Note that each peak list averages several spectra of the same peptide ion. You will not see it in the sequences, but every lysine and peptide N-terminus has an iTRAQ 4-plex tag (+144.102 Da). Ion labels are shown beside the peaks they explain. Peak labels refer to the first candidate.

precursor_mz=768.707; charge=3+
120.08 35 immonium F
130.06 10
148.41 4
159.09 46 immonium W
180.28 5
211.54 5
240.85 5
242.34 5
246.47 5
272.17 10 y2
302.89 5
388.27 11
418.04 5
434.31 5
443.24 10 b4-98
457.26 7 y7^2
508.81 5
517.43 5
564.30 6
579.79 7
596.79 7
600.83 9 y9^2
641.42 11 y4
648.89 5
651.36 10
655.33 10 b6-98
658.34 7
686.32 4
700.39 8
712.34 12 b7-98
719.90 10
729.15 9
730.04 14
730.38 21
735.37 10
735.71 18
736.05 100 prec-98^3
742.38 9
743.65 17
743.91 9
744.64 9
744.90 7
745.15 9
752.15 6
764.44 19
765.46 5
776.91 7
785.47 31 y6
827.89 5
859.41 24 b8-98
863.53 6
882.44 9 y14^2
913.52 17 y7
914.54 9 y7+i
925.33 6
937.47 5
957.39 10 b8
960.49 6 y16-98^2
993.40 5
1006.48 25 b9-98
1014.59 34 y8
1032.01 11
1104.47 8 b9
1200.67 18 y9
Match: AASS[+79.9663]PDGFFWTQGSPKPR
How sure: more likely than not
Could also be: AAS[+79.9663]SPDGFFWTQGSPKPR, less likely
Protein match: Inactive tyrosine-protein kinase PRAG1 (Prag1, Q571I4)

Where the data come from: Sample organism: Mus musculus. Fragmentation used: HCD.